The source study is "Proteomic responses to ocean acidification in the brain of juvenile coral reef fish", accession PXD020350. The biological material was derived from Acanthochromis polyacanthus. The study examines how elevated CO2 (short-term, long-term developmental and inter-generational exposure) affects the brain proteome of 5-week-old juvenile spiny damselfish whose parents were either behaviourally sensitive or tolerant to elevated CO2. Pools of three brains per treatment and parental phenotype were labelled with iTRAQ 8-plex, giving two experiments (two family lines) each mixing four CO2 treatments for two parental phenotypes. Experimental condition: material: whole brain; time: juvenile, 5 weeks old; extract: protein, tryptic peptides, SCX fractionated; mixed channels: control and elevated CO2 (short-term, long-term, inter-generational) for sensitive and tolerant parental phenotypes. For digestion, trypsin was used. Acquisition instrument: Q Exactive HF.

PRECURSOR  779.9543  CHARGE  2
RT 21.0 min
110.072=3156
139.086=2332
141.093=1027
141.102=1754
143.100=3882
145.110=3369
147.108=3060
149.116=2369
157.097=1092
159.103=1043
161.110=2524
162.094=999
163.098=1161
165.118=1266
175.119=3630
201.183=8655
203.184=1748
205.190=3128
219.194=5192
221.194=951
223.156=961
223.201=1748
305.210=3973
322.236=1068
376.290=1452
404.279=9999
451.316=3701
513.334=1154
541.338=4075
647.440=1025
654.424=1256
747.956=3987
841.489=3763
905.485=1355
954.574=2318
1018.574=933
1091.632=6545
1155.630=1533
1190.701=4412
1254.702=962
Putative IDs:
1. [iTRAQ8plex]-VHIGQVIM[Oxidation]SVR - 0.90
Chemical formula: C61[13C]7H119N20[15N]O18S; Precursor mass error: -1.8 ppm; Order not fixed by the main ion series: G4-V10
Peaks accounted for:
110.072=3156 H immonium
139.086=2332 unassigned
141.093=1027 unassigned
141.102=1754 unassigned
143.100=3882 unassigned
145.110=3369 unassigned
147.108=3060 unassigned
149.116=2369 unassigned
157.097=1092 unassigned
159.103=1043 unassigned
161.110=2524 unassigned
162.094=999 unassigned
163.098=1161 unassigned
165.118=1266 unassigned
175.119=3630 y1
201.183=8655 unassigned
203.184=1748 unassigned
205.190=3128 unassigned
219.194=5192 unassigned
221.194=951 unassigned
223.156=961 unassigned
223.201=1748 unassigned
305.210=3973 tag ion
322.236=1068 unassigned
376.290=1452 a1
404.279=9999 b1
451.316=3701 unassigned
513.334=1154 unassigned
541.338=4075 b2
647.440=1025 unassigned
654.424=1256 b3
747.956=3987 p-CH4SO^2+
841.489=3763 y8-CH4SO
905.485=1355 y8
954.574=2318 y9-CH4SO
1018.574=933 y9
1091.632=6545 y10-CH4SO
1155.630=1533 y10
1190.701=4412 unassigned
1254.702=962 unassigned